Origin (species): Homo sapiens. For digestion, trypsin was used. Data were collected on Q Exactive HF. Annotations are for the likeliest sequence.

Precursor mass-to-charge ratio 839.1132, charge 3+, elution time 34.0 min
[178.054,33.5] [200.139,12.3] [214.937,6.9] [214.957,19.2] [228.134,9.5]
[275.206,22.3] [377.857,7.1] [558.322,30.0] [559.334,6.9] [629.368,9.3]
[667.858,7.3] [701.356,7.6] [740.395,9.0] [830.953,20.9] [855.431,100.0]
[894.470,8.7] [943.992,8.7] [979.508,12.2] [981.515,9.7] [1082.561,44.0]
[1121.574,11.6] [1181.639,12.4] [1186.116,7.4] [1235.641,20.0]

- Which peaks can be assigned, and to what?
  b7 = 855.43, y10 = 1082.56, y5 = 558.32, y2 = 275.21, y16(2+) = 830.95, b11 = 1235.64, y11 = 1181.64, a2 = 200.14, b18(2+) = 979.51, y9 = 981.52, b2 = 228.13, y6 = 629.37, b6 = 740.40, b17(2+) = 943.99, y8 = 894.47, b12(2+) = 667.86

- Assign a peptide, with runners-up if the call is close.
  NILDRQDPPSVVVTSHQAPGEKK, probability 0.99

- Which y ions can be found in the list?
  y2, y5, y6, y8, y9, y10, y11 and y16.

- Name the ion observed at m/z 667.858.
  Assignment for m/z 667.858: b12(2+), i.e. the first 12 residues (NILDRQDPPSVV), charge 2+.